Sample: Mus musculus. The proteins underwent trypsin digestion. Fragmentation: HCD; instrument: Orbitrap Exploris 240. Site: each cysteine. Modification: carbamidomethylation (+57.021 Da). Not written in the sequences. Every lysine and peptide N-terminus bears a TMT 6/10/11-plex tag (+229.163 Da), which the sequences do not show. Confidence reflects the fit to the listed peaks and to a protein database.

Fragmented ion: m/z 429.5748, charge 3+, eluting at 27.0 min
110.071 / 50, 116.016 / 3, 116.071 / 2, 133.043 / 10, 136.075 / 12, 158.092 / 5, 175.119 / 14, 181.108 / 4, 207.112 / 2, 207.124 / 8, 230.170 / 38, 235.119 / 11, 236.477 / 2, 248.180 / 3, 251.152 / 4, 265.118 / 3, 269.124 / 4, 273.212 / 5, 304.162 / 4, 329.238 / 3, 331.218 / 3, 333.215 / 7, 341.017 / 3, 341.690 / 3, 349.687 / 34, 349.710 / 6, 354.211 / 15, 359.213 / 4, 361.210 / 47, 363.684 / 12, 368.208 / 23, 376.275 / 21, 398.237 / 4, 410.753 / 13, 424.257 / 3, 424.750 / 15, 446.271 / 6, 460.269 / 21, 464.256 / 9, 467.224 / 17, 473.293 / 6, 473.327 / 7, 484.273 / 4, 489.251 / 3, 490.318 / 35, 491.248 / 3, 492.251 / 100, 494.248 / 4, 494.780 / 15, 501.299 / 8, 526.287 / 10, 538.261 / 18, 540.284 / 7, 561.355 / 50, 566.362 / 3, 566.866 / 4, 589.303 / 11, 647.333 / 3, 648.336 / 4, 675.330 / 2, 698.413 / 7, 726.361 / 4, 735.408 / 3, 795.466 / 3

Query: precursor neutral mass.
Subtract 1.00728 from the m/z and multiply the result by 3: 1285.703 Da.

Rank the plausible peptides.
1) MMPHANK | near certain

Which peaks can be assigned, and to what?
| m/z | ion |
|---|---|
| 110.071 | H immonium |
| 207.124 | internal PH-28 |
| 230.170 | cleaved tag |
| 235.119 | internal PH |
| 333.215 | a1 |
| 349.710 | y4^2+ |
| 361.210 | b1 |
| 363.684 | b4^2+ |
| 376.275 | y1 |
| 398.237 | y5^2+ |
| 464.256 | a2 |
| 473.293 | y2-17 |
| 490.318 | y2 |
| 492.251 | b2 |
| 561.355 | y3 |
| 589.303 | b3 |
| 698.413 | y4 |
| 726.361 | b4 |
| 795.466 | y5 |